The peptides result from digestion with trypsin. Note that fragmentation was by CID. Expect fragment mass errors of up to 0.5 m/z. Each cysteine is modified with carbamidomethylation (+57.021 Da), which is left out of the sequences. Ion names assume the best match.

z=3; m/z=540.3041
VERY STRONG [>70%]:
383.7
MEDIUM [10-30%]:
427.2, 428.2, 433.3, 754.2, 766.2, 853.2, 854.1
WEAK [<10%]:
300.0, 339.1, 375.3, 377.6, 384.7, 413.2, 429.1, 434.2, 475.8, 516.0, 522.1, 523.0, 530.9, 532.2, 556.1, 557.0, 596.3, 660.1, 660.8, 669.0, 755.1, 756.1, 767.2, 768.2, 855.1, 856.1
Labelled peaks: 556.1 = y5, 766.2 = y7 +PL, 383.7 = y7 2+, 433.3 = y8 2+ +V, 660.1 = y12 2+, 300.0 = b2 +IW, 754.2 = b6, 853.2 = b7 +V, 427.2 = b7 2+, 475.8 = b8 2+ +P, 532.2 = b9 2+ +L, 596.3 = b10 2+ +Q, 557.0 = y5 13C, 755.1 = b6 13C, 767.2 = y7 13C, 854.1 = b7 13C
Best match: IWPEDLVPLQPVGR, 0.90
PTMs: none
Monoisotopic mass: 1617.8879 Da